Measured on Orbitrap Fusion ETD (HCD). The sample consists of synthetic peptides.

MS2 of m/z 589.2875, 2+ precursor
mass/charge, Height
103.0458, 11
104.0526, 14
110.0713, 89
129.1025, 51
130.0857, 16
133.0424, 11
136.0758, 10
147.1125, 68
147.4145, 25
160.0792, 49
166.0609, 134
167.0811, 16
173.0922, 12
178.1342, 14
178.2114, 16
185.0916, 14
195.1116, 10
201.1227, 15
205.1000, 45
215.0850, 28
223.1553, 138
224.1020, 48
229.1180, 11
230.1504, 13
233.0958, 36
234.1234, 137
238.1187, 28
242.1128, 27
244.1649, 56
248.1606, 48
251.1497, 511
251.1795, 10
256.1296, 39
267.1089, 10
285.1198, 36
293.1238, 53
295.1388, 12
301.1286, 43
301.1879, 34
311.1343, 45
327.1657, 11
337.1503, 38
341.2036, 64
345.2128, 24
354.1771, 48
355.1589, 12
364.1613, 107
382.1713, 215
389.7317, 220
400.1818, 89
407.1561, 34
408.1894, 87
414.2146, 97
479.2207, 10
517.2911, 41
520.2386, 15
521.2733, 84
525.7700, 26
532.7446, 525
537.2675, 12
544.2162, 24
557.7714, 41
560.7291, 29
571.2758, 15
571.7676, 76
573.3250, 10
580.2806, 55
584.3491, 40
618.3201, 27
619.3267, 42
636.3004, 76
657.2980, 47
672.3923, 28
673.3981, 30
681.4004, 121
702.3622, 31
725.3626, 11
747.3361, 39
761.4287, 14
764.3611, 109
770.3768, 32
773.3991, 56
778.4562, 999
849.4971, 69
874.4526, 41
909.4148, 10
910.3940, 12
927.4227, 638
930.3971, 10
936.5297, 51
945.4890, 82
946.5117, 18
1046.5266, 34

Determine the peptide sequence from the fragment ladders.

At charge 2+, a precursor m/z of 589.2875 gives a neutral mass of 1176.560 Da.

y series, read from the C-terminus, starting from water plus a proton (19.018):
y1 147.1125: +128.0947 = K
y2 248.1606: +101.0481 = T
y3 408.1894: +160.0288 = C(+57.02)
y4 521.2733: +113.0839 = L/I
y5 636.3004: +115.0271 = D
y6 764.3611: +128.0607 = Q
y7 927.4227: +163.0616 = Y
MH+ - last y ion: 250.15 = a mass that would fit H + L/I

From a start of one proton (1.007), the b ions read from the N-terminal end:
b2 251.1497: +250.1424 = a mass that would fit H + L/I
b3 414.2146: +163.0649 = Y
b5 657.2980: +243.0834 = a mass that would fit D + Q, or E + N, or G + W
b6 770.3768: +113.0788 = L/I
(MH+ - H2O) less the final b ion: 389.18 = an unassigned stretch

That gives {250.1424}YQDLC(cam)TK; these steps do not settle the rest. Any L could be I.

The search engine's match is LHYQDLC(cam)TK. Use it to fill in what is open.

- LH: calculated 250.143, observed 250.1424
The peptide's calculated mass is 1176.560 Da.

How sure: 0.99
Labelled peaks: {"147.11": "y(1)", "248.16": "y(2)", "408.19": "y(3)", "521.27": "y(4)", "636.30": "y(5)", "764.36": "y(6)", "927.42": "y(7)", "532.74": "y(8) 2+", "251.15": "b(2)", "414.21": "b(3)", "657.30": "b(5)", "770.38": "b(6)", "129.10": "y(1)-H2O", "130.09": "y(1)-NH3", "230.15": "y(2)-H2O", "747.34": "y(6)-NH3", "909.41": "y(7)-H2O", "910.39": "y(7)-NH3", "223.16": "a(2)", "580.28": "prec-H2O 2+", "201.12": "DL-CO internal", "229.12": "DL internal", "301.13": "HY internal", "407.16": "YQD internal", "520.24": "YQDL internal", "544.22": "HYQD internal", "110.07": "immonium H", "133.04": "immonium C(cam)", "136.08": "immonium Y"}